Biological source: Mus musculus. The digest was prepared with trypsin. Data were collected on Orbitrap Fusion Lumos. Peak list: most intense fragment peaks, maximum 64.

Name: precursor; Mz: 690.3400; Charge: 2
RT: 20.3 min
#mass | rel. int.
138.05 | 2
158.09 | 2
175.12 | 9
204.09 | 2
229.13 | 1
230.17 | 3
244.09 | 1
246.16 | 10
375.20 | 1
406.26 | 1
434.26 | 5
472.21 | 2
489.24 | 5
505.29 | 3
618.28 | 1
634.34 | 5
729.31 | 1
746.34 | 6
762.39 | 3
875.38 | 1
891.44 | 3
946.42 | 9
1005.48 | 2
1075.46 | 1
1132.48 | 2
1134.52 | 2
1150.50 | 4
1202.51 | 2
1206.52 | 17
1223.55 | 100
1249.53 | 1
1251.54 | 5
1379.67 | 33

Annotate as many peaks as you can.
y1 +R 175.12
y2 +A 246.16
y3 +E 375.20
y4 +N 489.24
y5 +E 618.28
y6 +Q 746.34
y7 +E 875.38
y8 +A 946.42
b1 +(tmtpro)-E 434.26
b2 +A 505.29
b3 +E 634.34
b4 +Q 762.39
b5 +E 891.44
b6 +N 1005.48
b7 +E 1134.52
y1-17 158.09
y2-17 229.13
y4-17 472.21
y6-17 729.31
a1 406.26
prec 1379.67

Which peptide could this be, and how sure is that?
(tmtpro)-EAEQENEAR
Match probability: 99%
Alternatives: -

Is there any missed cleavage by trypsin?
Zero.